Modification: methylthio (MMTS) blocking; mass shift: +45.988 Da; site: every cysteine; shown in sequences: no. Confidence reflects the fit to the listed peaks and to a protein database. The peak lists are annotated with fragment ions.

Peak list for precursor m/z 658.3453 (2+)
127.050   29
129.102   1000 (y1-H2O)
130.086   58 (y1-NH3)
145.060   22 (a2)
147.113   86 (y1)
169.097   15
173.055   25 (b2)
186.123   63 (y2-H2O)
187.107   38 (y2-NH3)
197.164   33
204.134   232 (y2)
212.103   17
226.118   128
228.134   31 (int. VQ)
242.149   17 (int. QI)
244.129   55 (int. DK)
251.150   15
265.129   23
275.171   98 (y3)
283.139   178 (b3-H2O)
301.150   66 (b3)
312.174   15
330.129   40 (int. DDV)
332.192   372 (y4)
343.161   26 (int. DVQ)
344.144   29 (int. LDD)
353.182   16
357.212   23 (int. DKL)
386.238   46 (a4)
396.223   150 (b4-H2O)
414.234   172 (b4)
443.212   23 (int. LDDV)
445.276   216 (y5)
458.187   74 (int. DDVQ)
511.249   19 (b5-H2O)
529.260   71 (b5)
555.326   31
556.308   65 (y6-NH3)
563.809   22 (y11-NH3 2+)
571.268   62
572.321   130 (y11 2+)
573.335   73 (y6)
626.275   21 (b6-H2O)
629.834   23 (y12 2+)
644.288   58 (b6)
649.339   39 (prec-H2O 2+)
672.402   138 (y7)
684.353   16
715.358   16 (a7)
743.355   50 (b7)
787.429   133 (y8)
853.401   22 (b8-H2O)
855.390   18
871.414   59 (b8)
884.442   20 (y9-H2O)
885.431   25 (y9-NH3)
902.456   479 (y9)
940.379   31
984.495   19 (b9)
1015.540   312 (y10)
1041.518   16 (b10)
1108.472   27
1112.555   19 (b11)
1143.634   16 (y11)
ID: GDKLDDVQIGAGK
Certainty: 99%
Other candidates: nothing close
Elemental formula: C55H94N16O21
Share of listed intensity explained: 91%
Backbone bonds with an ion: 12 of 12
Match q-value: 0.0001
From protein: Uncharacterized protein (AXG93_3102s1480, A0A176W9S1)
Species: Marchantia polymorpha
Neutral mass: 1314.676 Da
Residues whose order the peaks leave open: none

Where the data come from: Species of origin: Marchantia polymorpha. Digestion enzyme: trypsin. Mass spectrometer: Orbitrap Exploris 480. Fragmentation method: HCD.